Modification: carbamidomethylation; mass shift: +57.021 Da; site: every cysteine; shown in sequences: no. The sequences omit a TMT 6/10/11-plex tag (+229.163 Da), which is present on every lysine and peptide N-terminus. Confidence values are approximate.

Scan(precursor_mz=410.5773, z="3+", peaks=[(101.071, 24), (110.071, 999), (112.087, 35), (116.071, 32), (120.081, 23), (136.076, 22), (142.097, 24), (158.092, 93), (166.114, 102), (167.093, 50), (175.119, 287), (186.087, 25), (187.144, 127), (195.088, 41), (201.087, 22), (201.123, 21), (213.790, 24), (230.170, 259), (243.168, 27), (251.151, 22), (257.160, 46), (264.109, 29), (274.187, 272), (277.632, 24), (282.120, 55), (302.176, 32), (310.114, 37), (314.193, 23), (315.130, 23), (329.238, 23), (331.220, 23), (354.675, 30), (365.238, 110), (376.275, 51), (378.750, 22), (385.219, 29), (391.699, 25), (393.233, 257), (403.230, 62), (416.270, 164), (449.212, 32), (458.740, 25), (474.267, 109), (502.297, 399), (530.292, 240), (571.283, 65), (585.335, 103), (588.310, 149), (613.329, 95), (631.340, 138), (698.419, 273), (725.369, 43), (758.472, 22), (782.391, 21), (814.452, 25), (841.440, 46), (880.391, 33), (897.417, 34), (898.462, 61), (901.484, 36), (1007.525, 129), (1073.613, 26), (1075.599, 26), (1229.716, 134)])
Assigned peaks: 175.119 [y1]; 331.220 [y2]; 166.114 [y2++]; 814.452 [y7]; 901.484 [y8]; 329.238 [b1]; 416.270 [b2]; 158.092 [y1-NH3]; 314.193 [y2-NH3]; 1229.716 [p]; 112.087 [imm(R-NH3)]; 230.170 [tag ion]
Shortlist:
  VSPLASDRR, strong, 90%
Theoretical neutral mass: 1228.7091 Da
Precursor error: +0.8 ppm
Cleavages seen: 4 of 8
Protein match: RelA-associated inhibitor (PPP1R13L, Q8WUF5)
Position in protein: 315-323
Taxon: Homo sapiens
Measured neutral mass: 1228.710 Da
Order taken from the database: P3-D7

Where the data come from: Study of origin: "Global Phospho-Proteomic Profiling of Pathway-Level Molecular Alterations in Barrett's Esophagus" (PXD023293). The material is from Homo sapiens. Sample conditions: material: esophageal biopsy; multiplexed: Barrett's esophagus, paired adjacent normal and non-Barrett's control biopsies. Proteins were digested with trypsin. Data were collected on Q Exactive HF-X. The software merged each recognised isotope cluster into one peak at charge 1.